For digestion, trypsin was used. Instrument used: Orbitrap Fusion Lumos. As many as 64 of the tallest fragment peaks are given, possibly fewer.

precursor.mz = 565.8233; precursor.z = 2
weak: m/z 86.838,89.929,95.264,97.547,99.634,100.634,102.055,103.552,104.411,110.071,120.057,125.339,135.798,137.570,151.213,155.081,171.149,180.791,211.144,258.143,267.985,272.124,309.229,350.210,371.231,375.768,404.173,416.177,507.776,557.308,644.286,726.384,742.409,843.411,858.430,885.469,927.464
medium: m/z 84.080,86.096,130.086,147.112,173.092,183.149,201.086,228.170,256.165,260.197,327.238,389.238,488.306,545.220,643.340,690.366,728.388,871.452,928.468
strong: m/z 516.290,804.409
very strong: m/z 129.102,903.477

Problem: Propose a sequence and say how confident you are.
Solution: VKVNSDVELK 0.99

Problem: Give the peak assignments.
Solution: 84.08 -> immonium K-NH3 | 86.10 -> immonium L/I | 102.06 -> immonium E | 129.10 -> y1-H2O | 130.09 -> y1-NH3 | 147.11 -> y1 | 211.14 -> b2-NH3 | 228.17 -> b2 | 260.20 -> y2 | 309.23 -> b3-H2O | 327.24 -> b3 | 371.23 -> y3-H2O | 389.24 -> y3 | 416.18 -> int(VNSD) | 488.31 -> y4 | 507.78 -> y9-NH3++ | 516.29 -> y9++ | 557.31 -> parent-NH3++ | 643.34 -> b6 | 690.37 -> y6 | 742.41 -> b7 | 804.41 -> y7 | 871.45 -> b8 | 885.47 -> y8-H2O | 903.48 -> y8

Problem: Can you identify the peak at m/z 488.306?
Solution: The peak at m/z 488.306 is y4: the last 4 residues (VELK), charge 1+.

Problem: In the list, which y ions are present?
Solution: y1, y2, y3, y4, y6, y7, y8 and y9.

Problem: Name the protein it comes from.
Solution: Small ribosomal subunit protein uS5 (rpsE, A0A1P8JJQ5), residues 6 to 15.

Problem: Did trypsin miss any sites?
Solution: Yes; the enzyme missed 1, after K2.